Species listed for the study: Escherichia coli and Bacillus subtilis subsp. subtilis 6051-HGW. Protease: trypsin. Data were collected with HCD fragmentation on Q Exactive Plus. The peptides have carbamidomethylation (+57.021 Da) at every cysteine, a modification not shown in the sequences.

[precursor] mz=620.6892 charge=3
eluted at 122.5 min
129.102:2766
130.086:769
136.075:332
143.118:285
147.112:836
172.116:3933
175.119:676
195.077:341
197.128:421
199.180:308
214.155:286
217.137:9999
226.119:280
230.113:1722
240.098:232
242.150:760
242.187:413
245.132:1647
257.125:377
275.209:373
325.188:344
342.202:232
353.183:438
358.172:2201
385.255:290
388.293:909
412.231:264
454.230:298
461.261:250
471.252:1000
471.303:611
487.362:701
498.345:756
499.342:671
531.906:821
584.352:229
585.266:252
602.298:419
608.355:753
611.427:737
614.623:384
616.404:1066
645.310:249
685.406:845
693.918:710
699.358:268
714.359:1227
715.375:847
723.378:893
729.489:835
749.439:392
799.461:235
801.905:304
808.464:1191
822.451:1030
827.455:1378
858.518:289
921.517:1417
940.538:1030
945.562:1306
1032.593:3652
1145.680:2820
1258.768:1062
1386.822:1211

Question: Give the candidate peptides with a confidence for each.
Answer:
1) MITQQIISSELEVLKK | 99%

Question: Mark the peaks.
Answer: y(1) (147.112); y(2) (275.209); y(3) (388.293); y(4) (487.362); y(5) (616.404); y(6) (729.489); y(8) (945.562); y(9) (1032.593); y(10) (1145.680); y(11) (1258.768); y(12) (1386.822); y(12)(2+) (693.918); y(14)(2+) (808.464); b(2) (245.132); b(5) (602.298); b(6) (715.375); y(1)-H2O (129.102); y(1)-NH3 (130.086); y(12)-NH3(2+) (685.406); y(13)-NH3(2+) (749.439); y(14)-H2O(2+) (799.461); b(5)-NH3 (585.266); a(2) (217.137); QI-CO internal (214.155); TQ internal (230.113); QI internal (242.150); LK internal (242.187); QQ internal (257.125); LEV internal (342.202); TQQ internal (358.172)

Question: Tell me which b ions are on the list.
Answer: b2, b5 and b6.

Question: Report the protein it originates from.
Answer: Protein TraS (traS, P09129, Escherichia coli), residues 1 to 16.